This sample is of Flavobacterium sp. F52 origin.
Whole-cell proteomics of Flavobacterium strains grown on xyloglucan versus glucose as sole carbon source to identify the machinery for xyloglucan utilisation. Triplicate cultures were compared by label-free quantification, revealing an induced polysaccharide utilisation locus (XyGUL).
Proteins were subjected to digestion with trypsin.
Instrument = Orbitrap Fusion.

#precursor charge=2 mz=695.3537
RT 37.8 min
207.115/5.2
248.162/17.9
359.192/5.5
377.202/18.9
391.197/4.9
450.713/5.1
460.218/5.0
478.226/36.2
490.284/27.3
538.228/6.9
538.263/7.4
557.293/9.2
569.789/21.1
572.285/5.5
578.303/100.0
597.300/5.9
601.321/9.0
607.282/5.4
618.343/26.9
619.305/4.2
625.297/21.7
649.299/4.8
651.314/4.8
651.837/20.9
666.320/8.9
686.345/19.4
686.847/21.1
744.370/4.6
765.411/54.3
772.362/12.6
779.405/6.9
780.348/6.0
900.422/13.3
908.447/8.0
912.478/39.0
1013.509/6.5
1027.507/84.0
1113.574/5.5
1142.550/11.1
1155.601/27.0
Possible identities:
* SFKDFFQLETK (99%)
Elemental formula: C66H96N14O19; Monoisotopic mass: 1388.6976 Da; Error: -3.4 ppm; Matched intensity: 91%; Cleavages seen: 9 of 10; Observed mass: 1388.693 Da
Ions assigned:
207.115/5.2 a2
248.162/17.9 y2
359.192/5.5 y3-H2O
377.202/18.9 y3
391.197/4.9 int FKD
450.713/5.1 b7^2
460.218/5.0 b4-H2O
478.226/36.2 b4
490.284/27.3 y4
538.228/6.9 int DFFQ
538.263/7.4 int FKDF
557.293/9.2 none
569.789/21.1 y9-NH3^2
572.285/5.5 none
578.303/100.0 y9^2
597.300/5.9 a5
601.321/9.0 y5-NH3
607.282/5.4 b5-H2O
618.343/26.9 y5
619.305/4.2 none
625.297/21.7 b5
649.299/4.8 none
651.314/4.8 none
651.837/20.9 y10^2
666.320/8.9 none
686.345/19.4 precursor-H2O^2
686.847/21.1 precursor-NH3^2
744.370/4.6 a6
765.411/54.3 y6
772.362/12.6 b6
779.405/6.9 none
780.348/6.0 none
900.422/13.3 b7
908.447/8.0 none
912.478/39.0 y7
1013.509/6.5 b8
1027.507/84.0 y8
1113.574/5.5 none
1142.550/11.1 b9
1155.601/27.0 y9